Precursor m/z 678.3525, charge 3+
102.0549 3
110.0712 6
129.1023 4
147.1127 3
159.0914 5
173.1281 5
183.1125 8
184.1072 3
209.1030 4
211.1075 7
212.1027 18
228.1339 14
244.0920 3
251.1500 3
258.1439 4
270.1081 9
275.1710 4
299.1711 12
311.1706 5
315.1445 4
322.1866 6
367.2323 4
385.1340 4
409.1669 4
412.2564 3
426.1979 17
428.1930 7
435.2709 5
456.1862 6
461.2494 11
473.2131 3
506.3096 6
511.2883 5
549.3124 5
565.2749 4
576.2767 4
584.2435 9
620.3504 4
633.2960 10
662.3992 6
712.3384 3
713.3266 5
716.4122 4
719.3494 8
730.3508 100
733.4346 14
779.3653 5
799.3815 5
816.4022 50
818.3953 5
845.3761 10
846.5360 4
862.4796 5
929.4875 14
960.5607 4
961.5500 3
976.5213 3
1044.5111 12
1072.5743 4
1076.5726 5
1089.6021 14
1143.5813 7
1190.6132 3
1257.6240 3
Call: LNALLHALNEVDPGDWQK [0.98]
PTMs: none
Chemical formula: C91H141N25O28
Error: -1.0 ppm
Cleavages seen: 14 of 17
Precursor neutral mass: 2032.036 Da
What each peak is: 102.0549 is immonium E, 110.0712 is immonium H, 129.1023 is y1-H2O+, 147.1127 is y1+, 159.0914 is immonium W, 209.1030 is int(HA), 211.1075 is b2-NH3+, 228.1339 is b2+, 244.0920 is int(NE), 251.1500 is int(LH), 258.1439 is y2-NH3+, 270.1081 is int(DPG), 275.1710 is y2+, 299.1711 is b3+, 315.1445 is int(WQ), 322.1866 is int(LHA), 385.1340 is int(DPGD), 412.2564 is b4+, 435.2709 is int(ALLH), 456.1862 is int(PGDW), 461.2494 is y3+, 576.2767 is y4+, 584.2435 is int(PGDWQ), 633.2960 is y5+, 662.3992 is b6+, 712.3384 is y6-H2O+, 713.3266 is y6-NH3+, 716.4122 is b7-NH3+, 730.3508 is y6+, 733.4346 is b7+, 845.3761 is y7+, 960.5607 is b9+, 1072.5743 is b10-NH3+, 1089.6021 is b10+

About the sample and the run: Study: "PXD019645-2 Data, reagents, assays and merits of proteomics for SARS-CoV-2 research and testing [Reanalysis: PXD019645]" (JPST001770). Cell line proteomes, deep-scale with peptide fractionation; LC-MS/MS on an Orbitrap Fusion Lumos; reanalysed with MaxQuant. Protease for the digest: trypsin. Measurements were performed with Orbitrap Fusion Lumos as the instrument.